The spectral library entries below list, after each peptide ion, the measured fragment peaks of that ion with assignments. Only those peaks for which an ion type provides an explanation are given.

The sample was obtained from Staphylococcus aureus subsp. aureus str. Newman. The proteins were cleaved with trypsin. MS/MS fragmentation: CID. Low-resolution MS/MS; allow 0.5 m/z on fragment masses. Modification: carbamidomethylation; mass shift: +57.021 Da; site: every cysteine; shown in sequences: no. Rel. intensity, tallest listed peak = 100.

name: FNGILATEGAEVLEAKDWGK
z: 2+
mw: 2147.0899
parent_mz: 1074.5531
MZ: [390.23,505.29,528.35,633.56,686.39,704.44,705.56,802.75,815.60,828.65,833.55,834.46,859.17,915.76,944.30,946.72,947.56,956.60,957.65,1045.66,1046.83,1174.77,1175.80,1185.66,1245.81,1246.86,1284.86,1297.87,1302.74,1303.85,1431.81,1432.84,1444.87,1514.89,1515.96,1532.91,1533.90,1603.88,1605.08,1717.10,1718.02,1759.08,1760.06,1945.10,1946.03]
relInt: [19,29,9,11,8,43,8,12,10,10,40,8,45,16,43,50,17,9,13,47,25,42,9,12,23,18,11,10,100,45,39,27,8,8,10,74,60,53,33,29,25,18,14,13,10]
annotation: ["y3","y4","b5-NH3","y5","y6-H2O","y6","y6 iso1","y15++","y7-H2O","b8-H2O","y7","y7 iso1","y16++","y17++","y18++","y8","y8 iso1","b10-H2O","b10-NH3","y9","y9 iso1","y10","y10 iso1","b12-NH3","y11","y11 iso1","y12-H2O","b13-H2O","y12","y12 iso1","y13","y13 iso1","b14","y14-H2O","b15","y14","y14 iso1","y15","y15 iso1","y16","y16 iso1","b17","b17 iso1","b18","b18 iso1"]
Certainty: 0.99